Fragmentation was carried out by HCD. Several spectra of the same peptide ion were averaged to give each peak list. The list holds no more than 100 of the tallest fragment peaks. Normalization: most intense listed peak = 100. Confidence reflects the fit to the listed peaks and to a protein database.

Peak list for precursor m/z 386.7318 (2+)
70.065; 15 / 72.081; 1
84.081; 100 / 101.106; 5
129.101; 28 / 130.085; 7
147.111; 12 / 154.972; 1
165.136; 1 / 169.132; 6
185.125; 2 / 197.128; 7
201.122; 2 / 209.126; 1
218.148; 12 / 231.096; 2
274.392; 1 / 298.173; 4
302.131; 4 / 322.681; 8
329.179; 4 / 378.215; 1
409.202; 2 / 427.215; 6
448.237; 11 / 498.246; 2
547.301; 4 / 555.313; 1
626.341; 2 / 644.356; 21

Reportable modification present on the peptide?
None to report.

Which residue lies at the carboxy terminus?
Lysine, K.

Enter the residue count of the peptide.
7 residues long.

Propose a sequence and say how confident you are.
KPVTEAK
Confidence: confident

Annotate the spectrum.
[(147.11, "y1"), (218.15, "y2"), (448.24, "y4"), (547.30, "y5"), (644.36, "y6"), (322.68, "y6++"), (555.31, "b5"), (626.34, "b6"), (129.10, "y1-H2O"), (130.09, "y1-NH3"), (201.12, "y2-NH3"), (329.18, "y3-H2O"), (209.13, "b2-NH3"), (101.11, "a1"), (378.22, "prec-NH3++"), (298.17, "internal-PVT"), (302.13, "internal-TEA"), (427.22, "internal-PVTE"), (498.25, "internal-PVTEA"), (70.07, "imm P"), (72.08, "imm V"), (84.08, "imm K-NH3")]

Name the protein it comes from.
Lactotransferrin (Ltf, P08071), residues 597 to 603.